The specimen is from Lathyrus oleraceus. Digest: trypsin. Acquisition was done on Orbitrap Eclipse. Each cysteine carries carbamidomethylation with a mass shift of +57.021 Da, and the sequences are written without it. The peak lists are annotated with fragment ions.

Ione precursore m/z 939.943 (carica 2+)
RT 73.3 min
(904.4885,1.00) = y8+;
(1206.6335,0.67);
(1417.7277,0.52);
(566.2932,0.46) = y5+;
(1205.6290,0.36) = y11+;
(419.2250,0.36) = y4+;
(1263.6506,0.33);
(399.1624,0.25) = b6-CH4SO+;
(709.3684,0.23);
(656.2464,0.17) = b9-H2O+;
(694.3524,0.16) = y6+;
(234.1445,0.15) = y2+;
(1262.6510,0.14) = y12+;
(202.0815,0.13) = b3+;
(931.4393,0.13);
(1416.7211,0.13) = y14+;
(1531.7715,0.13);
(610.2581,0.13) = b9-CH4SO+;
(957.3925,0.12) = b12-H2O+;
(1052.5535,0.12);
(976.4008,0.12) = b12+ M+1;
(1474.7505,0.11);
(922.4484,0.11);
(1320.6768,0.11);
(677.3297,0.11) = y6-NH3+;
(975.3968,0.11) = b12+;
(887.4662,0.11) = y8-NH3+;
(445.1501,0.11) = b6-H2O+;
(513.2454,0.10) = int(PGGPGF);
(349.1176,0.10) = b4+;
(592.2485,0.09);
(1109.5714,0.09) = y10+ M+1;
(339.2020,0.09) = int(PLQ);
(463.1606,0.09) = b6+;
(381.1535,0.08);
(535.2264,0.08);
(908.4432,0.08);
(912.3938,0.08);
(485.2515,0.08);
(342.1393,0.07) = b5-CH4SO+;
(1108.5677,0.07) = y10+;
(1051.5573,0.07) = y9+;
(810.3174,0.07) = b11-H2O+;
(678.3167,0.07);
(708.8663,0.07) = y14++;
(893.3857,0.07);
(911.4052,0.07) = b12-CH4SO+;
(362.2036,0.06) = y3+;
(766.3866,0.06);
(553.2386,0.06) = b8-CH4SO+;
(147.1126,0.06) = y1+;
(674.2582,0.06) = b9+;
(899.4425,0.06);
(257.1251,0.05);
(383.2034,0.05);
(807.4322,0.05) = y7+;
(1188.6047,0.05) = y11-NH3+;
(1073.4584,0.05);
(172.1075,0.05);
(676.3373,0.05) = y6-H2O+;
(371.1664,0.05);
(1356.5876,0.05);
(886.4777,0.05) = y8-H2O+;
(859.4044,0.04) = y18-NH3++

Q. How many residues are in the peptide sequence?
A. The peptide is 20 residues long.

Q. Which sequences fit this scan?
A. SGGM[+15.9949]GGPGGPGFPLQFGQSK
Certainty: very strong
Other possibilities: none

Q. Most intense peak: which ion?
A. Ion y8+ is the peak at m/z 904.4885: the last 8 residues (PLQFGQSK), charge 1+.

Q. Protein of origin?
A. ATP-dependent zinc metalloprotease FTSH 2 (KIW84_072256, A0A9D4ZU44, Pisum sativum), residues 200 to 219.